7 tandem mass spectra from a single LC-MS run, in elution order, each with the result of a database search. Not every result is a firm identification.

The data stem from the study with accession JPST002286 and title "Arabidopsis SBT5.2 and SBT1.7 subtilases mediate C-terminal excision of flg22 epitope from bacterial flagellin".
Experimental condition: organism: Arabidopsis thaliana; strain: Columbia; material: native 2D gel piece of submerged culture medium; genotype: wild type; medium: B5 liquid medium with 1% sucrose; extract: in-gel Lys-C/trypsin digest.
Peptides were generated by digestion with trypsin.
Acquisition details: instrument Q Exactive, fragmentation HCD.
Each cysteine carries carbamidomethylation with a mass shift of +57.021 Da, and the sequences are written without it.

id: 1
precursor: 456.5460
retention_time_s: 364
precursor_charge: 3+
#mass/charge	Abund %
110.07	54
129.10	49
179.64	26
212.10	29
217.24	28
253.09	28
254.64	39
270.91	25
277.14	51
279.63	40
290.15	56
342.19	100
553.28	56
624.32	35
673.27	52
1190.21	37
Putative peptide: ARNPNAADHCNK
Probability: 90%
PTMs: only the fixed ones; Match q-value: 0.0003
Annotated peaks: imm H (110.07); y1-H2O (129.10); NP internal (212.10); DH internal (253.09); b5^2 (277.14); y4^2 (279.63); b3 (342.19); b5 (553.28); b6 (624.32); y5 (673.27)

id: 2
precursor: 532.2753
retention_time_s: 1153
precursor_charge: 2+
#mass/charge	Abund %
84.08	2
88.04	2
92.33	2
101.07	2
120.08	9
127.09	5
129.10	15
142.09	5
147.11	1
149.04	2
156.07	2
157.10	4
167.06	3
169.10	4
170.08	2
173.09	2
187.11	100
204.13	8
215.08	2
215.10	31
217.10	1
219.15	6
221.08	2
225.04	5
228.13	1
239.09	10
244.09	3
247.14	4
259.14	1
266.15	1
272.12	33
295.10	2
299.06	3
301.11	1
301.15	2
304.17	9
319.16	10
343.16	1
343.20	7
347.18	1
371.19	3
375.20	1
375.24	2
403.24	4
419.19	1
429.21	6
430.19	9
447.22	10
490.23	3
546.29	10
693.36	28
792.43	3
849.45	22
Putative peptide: DVGVFVQDGK
Probability: 99%
PTMs: none; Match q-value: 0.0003
Annotated peaks: imm K-NH3 (84.08); a1 (88.04); imm Q (101.07); imm F (120.08); y1-H2O (129.10); y1 (147.11); VG internal (157.10); a2 (187.11); y2 (204.13); b2 (215.10); VF-CO internal (219.15); VQ internal (228.13); QD internal (244.09); VF internal (247.14); b3 (272.12); QDG internal (301.11); y3-H2O (301.15); GVF internal (304.17); y3 (319.16); VQD internal (343.16); a4 (343.20); y6^2 (347.18); b4 (371.19); FVQ internal (375.20); VGVF internal (403.24); y4-H2O (429.21); y4-NH3 (430.19); y4 (447.22); y5 (546.29); y6 (693.36); y7 (792.43); y8 (849.45)

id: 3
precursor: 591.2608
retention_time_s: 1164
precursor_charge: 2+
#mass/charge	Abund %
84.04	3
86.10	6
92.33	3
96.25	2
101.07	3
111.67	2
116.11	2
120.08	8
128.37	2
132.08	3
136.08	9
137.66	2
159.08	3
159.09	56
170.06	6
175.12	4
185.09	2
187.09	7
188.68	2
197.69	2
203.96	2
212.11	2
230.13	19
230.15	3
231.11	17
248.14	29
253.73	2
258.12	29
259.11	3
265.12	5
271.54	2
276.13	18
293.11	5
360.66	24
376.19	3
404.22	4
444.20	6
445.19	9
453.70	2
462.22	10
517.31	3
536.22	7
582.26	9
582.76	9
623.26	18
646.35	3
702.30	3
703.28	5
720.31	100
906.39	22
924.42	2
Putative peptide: QFWPSCNSR
Probability: 99%
PTMs: only the fixed ones; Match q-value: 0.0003
Annotated peaks: imm Q-NH3 (84.04); a1 (101.07); imm F (120.08); imm W (159.09); y1 (175.12); PS internal (185.09); a2 (248.14); b2-H2O (258.12); b2-NH3 (259.11); b2 (276.13); y6^2 (360.66); y3 (376.19); b3-H2O (444.20); b3-NH3 (445.19); y7^2 (453.70); b3 (462.22); y4 (536.22); precursor-H2O^2 (582.26); precursor-NH3^2 (582.76); y5 (623.26); y6-H2O (702.30); y6-NH3 (703.28); y6 (720.31); y7 (906.39)

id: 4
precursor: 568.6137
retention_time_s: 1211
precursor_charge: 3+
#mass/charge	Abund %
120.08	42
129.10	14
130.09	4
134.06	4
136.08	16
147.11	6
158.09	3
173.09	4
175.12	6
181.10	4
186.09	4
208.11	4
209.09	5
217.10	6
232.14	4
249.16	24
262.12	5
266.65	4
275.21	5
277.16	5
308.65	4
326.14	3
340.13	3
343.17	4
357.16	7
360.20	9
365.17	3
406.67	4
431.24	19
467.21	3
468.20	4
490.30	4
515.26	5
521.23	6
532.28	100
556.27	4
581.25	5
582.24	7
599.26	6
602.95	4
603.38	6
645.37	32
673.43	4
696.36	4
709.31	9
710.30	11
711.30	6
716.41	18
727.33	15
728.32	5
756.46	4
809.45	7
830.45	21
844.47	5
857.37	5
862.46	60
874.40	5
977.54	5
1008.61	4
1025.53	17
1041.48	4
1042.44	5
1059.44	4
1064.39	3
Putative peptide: QPMQNQFNAITAQGR
Probability: 99%
PTMs: none; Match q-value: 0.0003
Annotated peaks: imm F (120.08); y1-NH3 (158.09); TA internal (173.09); y1 (175.12); NA internal (186.09); b2-H2O (208.11); b2-NH3 (209.09); y2 (232.14); FN internal (262.12); y5^2 (266.65); b3-NH3 (340.13); y3-NH3 (343.17); b3 (357.16); y3 (360.20); y4 (431.24); b4-H2O (467.21); b4-NH3 (468.20); y5-NH3 (515.26); y5 (532.28); b5-H2O (581.25); b5-NH3 (582.24); b5 (599.26); y6 (645.37); b6-H2O (709.31); b6-NH3 (710.30); y7 (716.41); b6 (727.33); y8 (830.45); b7-NH3 (857.37); b7 (874.40); b9-NH3 (1042.44)

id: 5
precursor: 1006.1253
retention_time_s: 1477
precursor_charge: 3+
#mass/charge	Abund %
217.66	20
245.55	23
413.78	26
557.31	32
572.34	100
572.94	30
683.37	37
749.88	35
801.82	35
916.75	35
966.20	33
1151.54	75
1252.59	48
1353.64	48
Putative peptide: VIDFACGGGADCAQIQTTGACYQPNTLK
Probability: 60%
Annotated peaks: y5 (572.34); y6-NH3 (683.37); y10 (1151.54); y11 (1252.59); y12 (1353.64)

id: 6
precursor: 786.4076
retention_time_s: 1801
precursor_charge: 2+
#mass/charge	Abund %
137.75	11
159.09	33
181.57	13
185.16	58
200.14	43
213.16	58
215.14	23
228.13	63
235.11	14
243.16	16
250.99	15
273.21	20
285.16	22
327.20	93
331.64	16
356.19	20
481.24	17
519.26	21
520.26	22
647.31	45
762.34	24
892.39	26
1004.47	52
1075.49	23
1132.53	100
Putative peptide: VLNLGAIEDGADAWK
Probability: 99%
PTMs: none; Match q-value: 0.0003
Annotated peaks: imm W (159.09); a2 (185.16); LN-CO internal (200.14); b2 (213.16); LN internal (228.13); NLG internal (285.16); b3 (327.20); NLGA internal (356.19); y4 (519.26); y6 (647.31); y7 (762.34); y9 (1004.47); y11 (1132.53)

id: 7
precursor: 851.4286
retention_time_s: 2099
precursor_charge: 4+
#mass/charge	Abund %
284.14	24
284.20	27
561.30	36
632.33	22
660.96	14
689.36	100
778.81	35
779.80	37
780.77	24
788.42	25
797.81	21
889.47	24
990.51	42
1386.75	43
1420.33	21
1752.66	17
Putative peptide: GILVSCSAGNAGPSSSSLSNVAPWITTVGAGTLDR
Probability: 60%
Annotated peaks: PW internal (284.14); b3 (284.20); y5 (561.30); y6 (632.33); y7 (689.36); y8 (788.42); y9 (889.47); y10 (990.51); y13 (1386.75)